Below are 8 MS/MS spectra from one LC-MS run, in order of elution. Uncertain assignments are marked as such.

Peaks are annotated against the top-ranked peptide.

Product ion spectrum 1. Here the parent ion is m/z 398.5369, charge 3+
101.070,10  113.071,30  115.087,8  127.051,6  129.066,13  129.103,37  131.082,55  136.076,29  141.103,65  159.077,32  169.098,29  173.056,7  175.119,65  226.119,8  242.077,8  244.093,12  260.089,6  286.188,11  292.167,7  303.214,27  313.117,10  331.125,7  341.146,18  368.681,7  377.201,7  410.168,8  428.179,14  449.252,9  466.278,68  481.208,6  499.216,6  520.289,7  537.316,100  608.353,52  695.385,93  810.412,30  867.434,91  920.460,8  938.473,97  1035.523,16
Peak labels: {"101.070": "internal AG-CO", "129.066": "internal AG", "131.082": "a2", "136.076": "immonium Y", "141.103": "internal PA-CO", "159.077": "b2", "169.098": "internal PA", "173.056": "internal GD", "175.119": "y1", "226.119": "internal PAG", "242.077": "internal GDS-H2O", "244.093": "internal AGD", "260.089": "internal GDS", "286.188": "y2-NH3", "292.167": "internal YK", "303.214": "y2", "331.125": "internal AGDS", "341.146": "internal PAGD", "428.179": "internal PAGDS", "449.252": "y3-NH3", "466.278": "y3", "481.208": "b6-H2O", "499.216": "b6", "520.289": "y4-NH3", "537.316": "y4", "608.353": "y5", "695.385": "y6", "810.412": "y7", "867.434": "y8", "920.460": "y9-H2O", "938.473": "y9", "1035.523": "y10"}
Proposed peptide: GTPAGDSAAYKR
Assignment confidence: 75%
Other candidates: something unlisted (25%)

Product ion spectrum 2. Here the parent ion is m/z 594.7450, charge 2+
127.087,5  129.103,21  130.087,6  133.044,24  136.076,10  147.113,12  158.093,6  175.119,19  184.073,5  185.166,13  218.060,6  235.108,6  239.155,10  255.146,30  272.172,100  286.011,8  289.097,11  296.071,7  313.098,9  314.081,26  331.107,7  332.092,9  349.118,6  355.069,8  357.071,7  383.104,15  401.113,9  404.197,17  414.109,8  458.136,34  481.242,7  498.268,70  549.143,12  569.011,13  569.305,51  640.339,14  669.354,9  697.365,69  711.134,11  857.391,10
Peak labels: {"133.044": "immonium C(cam)", "158.093": "y1-NH3", "175.119": "y1", "218.060": "internal C(cam)G", "255.146": "y2-NH3", "272.172": "y2", "289.097": "internal C(cam)GA", "314.081": "b3-H2O", "331.107": "internal STC(cam)-H2O", "332.092": "b3", "349.118": "internal STC(cam)", "481.242": "y4-NH3", "498.268": "y4", "549.143": "b5", "569.305": "y5", "640.339": "y6", "697.365": "y7", "857.391": "y8"}
Proposed peptide: C(pyrocam)STC(cam)GAAPEPR
Assignment confidence: 70%
Other candidates: something unlisted (30%)

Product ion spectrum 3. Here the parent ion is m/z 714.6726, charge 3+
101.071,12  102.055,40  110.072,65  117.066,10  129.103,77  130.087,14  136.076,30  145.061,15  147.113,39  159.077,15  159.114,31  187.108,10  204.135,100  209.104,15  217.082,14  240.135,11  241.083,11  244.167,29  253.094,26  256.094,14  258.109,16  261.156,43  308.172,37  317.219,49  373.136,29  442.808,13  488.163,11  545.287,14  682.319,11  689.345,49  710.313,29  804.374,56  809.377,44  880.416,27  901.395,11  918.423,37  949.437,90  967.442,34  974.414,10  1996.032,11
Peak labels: none
Proposed peptide: none found

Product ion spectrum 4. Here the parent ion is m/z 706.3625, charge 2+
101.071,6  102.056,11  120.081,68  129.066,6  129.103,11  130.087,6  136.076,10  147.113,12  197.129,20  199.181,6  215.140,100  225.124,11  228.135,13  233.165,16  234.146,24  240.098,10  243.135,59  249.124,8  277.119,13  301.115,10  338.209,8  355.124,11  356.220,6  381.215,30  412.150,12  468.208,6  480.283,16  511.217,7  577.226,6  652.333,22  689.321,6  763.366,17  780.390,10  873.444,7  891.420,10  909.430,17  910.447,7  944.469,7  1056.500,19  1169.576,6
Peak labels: {"101.071": "immonium Q", "102.056": "a1", "120.081": "immonium F", "129.103": "y1-H2O", "130.087": "y1-NH3", "147.113": "y1", "215.140": "a2", "225.124": "b2-H2O", "234.146": "y2", "243.135": "b2", "249.124": "internal FE-CO", "277.119": "internal FE", "301.115": "internal QGD", "338.209": "b3-H2O", "356.220": "b3", "381.215": "y3", "480.283": "y4", "652.333": "y6", "763.366": "y7-NH3", "780.390": "y7", "891.420": "y8-H2O", "909.430": "y8", "1056.500": "y9", "1169.576": "y10"}
Proposed peptide: ELLFEQGDVFSK
Assignment confidence: 75%
Other candidates: something unlisted (25%)

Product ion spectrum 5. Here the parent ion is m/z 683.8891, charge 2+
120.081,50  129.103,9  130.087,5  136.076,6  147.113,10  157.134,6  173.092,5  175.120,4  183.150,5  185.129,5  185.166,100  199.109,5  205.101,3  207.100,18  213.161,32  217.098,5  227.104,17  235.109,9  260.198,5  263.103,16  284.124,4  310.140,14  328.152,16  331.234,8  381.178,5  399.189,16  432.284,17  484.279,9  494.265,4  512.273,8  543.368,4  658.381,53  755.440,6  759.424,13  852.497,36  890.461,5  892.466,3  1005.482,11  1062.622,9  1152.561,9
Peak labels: {"173.092": "b2", "175.120": "y1", "310.140": "internal PPD", "494.265": "internal PPDLA", "543.368": "y5", "658.381": "y6", "755.440": "y7", "852.497": "y8", "1062.622": "y10"}
Proposed peptide: ATMPLPPDLAAIR via the M+1 peak
Assignment confidence: 99%
Other candidates: n/a

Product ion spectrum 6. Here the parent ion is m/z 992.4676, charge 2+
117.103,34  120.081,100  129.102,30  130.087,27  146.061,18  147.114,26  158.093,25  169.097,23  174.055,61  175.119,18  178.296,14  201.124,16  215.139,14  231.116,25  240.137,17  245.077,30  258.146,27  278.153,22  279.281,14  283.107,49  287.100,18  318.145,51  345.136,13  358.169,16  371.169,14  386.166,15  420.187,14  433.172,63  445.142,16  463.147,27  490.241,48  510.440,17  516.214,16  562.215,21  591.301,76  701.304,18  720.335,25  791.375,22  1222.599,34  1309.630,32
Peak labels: {"120.081": "immonium F", "129.102": "y1-H2O", "130.087": "y1-NH3", "147.114": "y1", "201.124": "internal IS", "245.077": "internal DE", "258.146": "y2-H2O", "318.145": "b2", "386.166": "internal NAAE", "433.172": "b3", "463.147": "internal W(diox)DE", "562.215": "b4", "591.301": "y5", "720.335": "y6", "791.375": "y7", "1222.599": "y11", "1309.630": "y12"}
Proposed peptide: VW(diox)DEISFVNAAETDVEK
Assignment confidence: 90%
Other candidates: n/a

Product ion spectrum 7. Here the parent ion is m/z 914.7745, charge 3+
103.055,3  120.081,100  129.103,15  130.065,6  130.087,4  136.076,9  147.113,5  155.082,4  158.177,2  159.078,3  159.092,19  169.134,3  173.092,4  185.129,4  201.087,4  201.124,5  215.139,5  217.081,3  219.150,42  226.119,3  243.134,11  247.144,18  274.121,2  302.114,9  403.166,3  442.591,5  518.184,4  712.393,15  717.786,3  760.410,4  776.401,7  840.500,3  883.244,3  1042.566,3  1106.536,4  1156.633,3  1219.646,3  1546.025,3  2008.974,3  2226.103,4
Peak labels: {"120.081": "immonium F", "129.103": "y1-H2O", "130.087": "y1-NH3", "147.113": "y1", "159.092": "immonium W", "185.129": "internal LA", "201.124": "internal VT", "217.081": "internal TD", "219.150": "a2", "247.144": "b2", "274.121": "internal DW-CO", "302.114": "internal DW", "776.401": "y7", "840.500": "y8-CH4SO", "1106.536": "y10", "1219.646": "y11"}
Proposed peptide: FVTDWDWC(cam)DLALISDKPAVNTM(ox)K via the M+1 peak
Assignment confidence: 60%
Other candidates: something unlisted (40%)

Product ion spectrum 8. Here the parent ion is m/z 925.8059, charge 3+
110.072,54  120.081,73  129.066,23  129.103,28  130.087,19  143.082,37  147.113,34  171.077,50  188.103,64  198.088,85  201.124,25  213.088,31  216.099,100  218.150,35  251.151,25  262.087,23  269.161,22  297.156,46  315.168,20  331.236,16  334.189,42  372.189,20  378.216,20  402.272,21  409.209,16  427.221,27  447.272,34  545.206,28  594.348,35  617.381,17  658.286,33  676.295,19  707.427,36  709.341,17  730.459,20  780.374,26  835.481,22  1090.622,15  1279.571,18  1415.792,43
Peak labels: {"110.072": "immonium H", "120.081": "immonium F", "129.103": "y1-H2O", "130.087": "y1-NH3", "147.113": "y1", "188.103": "a2", "198.088": "b2-H2O", "201.124": "y2-NH3", "216.099": "b2", "218.150": "y2", "251.151": "internal HL", "297.156": "b3-H2O", "315.168": "b3", "331.236": "y3", "334.189": "internal PVH", "372.189": "b4", "447.272": "internal LPVH", "707.427": "internal PVHLFL"}
Proposed peptide: NTVGLLPVHLFLQ(deam)TADMEAC(cam)MTLAK via the M+1 peak
Assignment confidence: 75%
Other candidates: something unlisted (25%)

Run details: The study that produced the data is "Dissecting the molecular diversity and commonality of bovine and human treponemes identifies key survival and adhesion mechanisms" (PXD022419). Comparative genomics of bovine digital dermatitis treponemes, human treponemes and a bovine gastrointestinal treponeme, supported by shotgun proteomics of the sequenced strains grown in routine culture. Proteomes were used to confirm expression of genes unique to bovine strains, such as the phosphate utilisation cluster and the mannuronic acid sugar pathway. Conditions of this sample: organism: Treponema sp. T19; material: cell pellet. The proteins underwent trypsin digestion. The experiment used Q Exactive as its mass spectrometer.